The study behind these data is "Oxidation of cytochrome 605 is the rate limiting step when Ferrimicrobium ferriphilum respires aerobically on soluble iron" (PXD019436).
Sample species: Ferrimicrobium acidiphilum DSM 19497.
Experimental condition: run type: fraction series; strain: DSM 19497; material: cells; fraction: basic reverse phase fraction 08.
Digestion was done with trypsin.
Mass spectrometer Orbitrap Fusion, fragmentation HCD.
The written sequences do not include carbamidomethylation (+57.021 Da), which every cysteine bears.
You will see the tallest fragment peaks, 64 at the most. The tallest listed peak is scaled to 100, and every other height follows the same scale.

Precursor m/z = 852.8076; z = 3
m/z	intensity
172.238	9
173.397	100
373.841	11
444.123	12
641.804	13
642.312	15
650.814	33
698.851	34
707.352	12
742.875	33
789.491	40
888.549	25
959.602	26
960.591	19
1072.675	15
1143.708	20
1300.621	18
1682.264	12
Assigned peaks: 789.491 = y7, 888.549 = y8, 959.602 = y9, 1072.675 = y10, 1143.708 = y11, 1300.621 = b14
Candidate peptides:
1. VPGSSANLGPGFDTLALAVPLFLTAK: 60%
Observed mass: 2555.401 Da